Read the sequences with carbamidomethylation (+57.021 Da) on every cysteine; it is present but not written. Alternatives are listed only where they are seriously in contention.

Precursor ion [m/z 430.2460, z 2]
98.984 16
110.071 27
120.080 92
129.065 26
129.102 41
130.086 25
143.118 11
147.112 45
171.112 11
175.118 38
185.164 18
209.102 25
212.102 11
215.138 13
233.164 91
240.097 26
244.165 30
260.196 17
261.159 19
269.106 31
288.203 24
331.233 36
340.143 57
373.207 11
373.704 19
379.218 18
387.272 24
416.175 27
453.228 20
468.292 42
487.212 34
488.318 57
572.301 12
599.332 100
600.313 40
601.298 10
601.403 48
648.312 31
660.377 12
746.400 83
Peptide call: LFMHALK
Probability correct: 0.99
Monoisotopic mass: 858.4786 Da | Matched intensity: 63% | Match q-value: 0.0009
Identified fragments: 147.11 -> y1 | 260.20 -> y2 | 331.23 -> y3 | 468.29 -> y4 | 599.33 -> y5 | 746.40 -> y6 | 373.70 -> y6^2 | 261.16 -> b2 | 129.10 -> y1-H2O | 130.09 -> y1-NH3 | 233.16 -> a2 | 209.10 -> internal HA | 269.11 -> internal MH | 340.14 -> internal MHA | 416.18 -> internal FMH | 453.23 -> internal MHAL | 487.21 -> internal FMHA | 110.07 -> H immonium | 120.08 -> F immonium

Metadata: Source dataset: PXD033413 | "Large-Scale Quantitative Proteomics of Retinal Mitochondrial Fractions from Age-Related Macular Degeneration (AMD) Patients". Organism of origin: Homo sapiens. The sample: material: retinal pigment epithelium, organelle-enriched fraction; clinical group: early AMD (Minnesota Grading System stage 2). Digested with trypsin. Instrument for these spectra: Orbitrap Fusion Lumos.